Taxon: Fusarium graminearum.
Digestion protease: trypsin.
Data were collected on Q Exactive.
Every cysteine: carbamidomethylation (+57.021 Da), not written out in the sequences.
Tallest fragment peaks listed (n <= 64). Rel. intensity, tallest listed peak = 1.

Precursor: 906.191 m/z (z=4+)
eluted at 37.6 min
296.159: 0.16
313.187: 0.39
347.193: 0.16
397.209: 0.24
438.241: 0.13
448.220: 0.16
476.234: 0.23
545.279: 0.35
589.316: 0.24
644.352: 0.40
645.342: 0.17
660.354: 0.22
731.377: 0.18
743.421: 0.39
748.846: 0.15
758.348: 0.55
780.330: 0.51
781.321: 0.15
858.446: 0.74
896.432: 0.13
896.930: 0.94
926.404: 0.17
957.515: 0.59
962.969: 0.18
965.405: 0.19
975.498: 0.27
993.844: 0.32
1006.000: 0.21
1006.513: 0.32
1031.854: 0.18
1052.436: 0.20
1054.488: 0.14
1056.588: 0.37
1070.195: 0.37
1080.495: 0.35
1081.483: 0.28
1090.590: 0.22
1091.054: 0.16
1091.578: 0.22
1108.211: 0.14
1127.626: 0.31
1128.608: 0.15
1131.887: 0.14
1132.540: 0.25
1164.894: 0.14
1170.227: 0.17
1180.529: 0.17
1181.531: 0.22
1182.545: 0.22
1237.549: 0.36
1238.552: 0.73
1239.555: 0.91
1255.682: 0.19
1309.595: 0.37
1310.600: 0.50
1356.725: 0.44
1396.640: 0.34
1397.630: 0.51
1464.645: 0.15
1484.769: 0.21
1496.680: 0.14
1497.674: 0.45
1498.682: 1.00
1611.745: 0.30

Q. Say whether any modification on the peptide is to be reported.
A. No, none.

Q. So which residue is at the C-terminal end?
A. Residue: arginine (R).

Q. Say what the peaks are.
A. y(4) 545.28; y(5) 644.35; y(6) 743.42; y(7) 858.45; y(8) 957.52; y(28) 3+ 993.84; y(19) 2+ 1006.00; y(29) 3+ 1031.85; y(9) 1056.59; y(21) 2+ 1091.05; y(31) 3+ 1108.21; y(10) 1127.63; y(32) 3+ 1131.89; y(33) 3+ 1170.23; b(24)-NH3 2+ 1239.56; y(11) 1255.68; y(12) 1356.73; y(13) 1484.77; b(14) 1498.68; b(15) 1611.75

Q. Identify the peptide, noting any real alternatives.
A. LDADNNGSCRPQLGISGTSGHQTQAVVDVVNQQR [0.99]
Probable second peptide in the scan: QAITSAGTGCMAALEAEK, charge 2, m/z 904.93; its peaks: b(3) 313.19; y(3) 347.19; y(4) 476.23; y(15) 1496.68